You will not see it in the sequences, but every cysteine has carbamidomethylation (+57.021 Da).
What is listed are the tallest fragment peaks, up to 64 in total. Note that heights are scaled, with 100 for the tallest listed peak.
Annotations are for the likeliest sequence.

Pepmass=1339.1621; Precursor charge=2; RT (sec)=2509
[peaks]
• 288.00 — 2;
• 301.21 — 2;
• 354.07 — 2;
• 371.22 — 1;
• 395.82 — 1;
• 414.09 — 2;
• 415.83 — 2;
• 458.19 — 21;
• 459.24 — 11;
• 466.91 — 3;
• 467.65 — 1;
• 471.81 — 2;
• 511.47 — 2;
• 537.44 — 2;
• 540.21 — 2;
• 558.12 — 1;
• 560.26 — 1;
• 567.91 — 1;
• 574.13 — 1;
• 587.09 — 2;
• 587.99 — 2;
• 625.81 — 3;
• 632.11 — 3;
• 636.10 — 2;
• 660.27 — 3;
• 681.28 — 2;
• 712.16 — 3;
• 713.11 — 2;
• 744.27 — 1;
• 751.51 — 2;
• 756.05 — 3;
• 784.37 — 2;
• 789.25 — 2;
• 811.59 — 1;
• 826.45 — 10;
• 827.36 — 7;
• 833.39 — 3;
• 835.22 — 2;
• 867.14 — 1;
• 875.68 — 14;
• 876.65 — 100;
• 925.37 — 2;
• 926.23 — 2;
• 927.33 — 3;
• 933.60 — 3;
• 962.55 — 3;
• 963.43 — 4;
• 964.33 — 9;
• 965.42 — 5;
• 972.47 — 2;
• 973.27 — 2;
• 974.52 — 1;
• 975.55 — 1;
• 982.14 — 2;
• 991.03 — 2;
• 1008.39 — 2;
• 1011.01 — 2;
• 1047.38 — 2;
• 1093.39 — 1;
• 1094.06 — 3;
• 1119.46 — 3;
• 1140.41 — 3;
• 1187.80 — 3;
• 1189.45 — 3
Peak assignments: y_4 458.19; y_15++ 875.68; y_8 826.45; y_9 963.43; y_10 1119.46; b_9 927.33; y_2 288.00
Sequence: GSAPSWLLDSYHDERHPAAEGLLR (prob. 0.90)
Formula: C118H177N35O37 | Mass error: +1.9 ppm | Intensity explained: 19% | Bonds covered: 6 of 23 | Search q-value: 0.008 | Taxon: Bacillus subtilis | Order taken from the database: G1-D9, S10-E14, P17-E20, G21-L22, L23-R24

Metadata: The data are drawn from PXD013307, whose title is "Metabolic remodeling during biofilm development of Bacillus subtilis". Taxonomy: Bacillus subtilis subsp. subtilis NCIB 3610 = ATCC 6051 = DSM 10. Recorded for this sample: strain: NCIB 3610; material: pellicle biofilm cells; time: 28 h. Digestion was done with trypsin. Tandem mass spectra were obtained by HCD. Fragments were measured at unit resolution, so match them within 0.5 m/z.